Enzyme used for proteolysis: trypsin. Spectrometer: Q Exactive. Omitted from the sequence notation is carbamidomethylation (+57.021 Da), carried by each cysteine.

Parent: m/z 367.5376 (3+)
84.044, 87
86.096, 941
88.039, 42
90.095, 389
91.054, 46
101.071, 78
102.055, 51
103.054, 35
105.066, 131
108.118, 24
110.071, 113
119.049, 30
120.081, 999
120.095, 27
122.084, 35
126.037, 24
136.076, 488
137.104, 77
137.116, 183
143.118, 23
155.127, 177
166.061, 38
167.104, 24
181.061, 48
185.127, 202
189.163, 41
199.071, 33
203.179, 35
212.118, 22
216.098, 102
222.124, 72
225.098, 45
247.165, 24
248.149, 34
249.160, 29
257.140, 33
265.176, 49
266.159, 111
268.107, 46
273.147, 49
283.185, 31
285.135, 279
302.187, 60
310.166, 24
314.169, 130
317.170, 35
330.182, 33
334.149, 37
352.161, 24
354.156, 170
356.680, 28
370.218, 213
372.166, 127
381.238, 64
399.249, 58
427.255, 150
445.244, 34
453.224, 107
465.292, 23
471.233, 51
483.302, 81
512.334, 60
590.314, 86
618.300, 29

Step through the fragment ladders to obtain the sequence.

The precursor at m/z 367.5376 with charge 3+ has a neutral mass of 1099.591 Da.

We read the y series from the C-terminus, starting from water plus a proton (19.018):
y1 155.127: +136.109 = K(+8.01)
y2 283.185: +128.058 = Q
y3 370.218: +87.033 = S
y4 483.302: +113.084 = L/I
Last y ion to whole peptide (MH+): 617.30 = residues not identified by this step

The b ions, taken from the N-terminus, build up from a proton (1.007):
b2 285.135: +284.128 = possibly F + H (order not shown)
b3 372.166: +87.031 = S
b4 471.233: +99.067 = V
b5 618.300: +147.067 = F

Combined: [284.128]SVFLSQK[+8.0142]. These steps give only the mass of each gap. I and L are not distinguished.

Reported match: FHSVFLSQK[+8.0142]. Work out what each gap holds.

- FH: calculated 284.127, observed 284.128
Its calculated mass is 1099.591 Da, and the precursor gives 1099.591.

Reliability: high
Assigned peaks: 120.081 (immonium F) | 86.096 (immonium L/I) | 285.135 (b2) | 370.218 (y3) | 137.116 (y1-H2O) | 155.127 (y1) | 354.156 (b3-H2O) | 372.166 (b3) | 110.071 (immonium H) | 266.159 (y2-NH3) | 453.224 (b4-H2O) | 216.098 (int(SQ)) | 84.044 (immonium Q-NH3) | 483.302 (y4) | 101.071 (immonium Q) | 471.233 (b4) | 265.176 (y2-H2O) | 225.098 (int(HS)) | 257.140 (a2) | 283.185 (y2) | 618.300 (b5) | 465.292 (y4-H2O)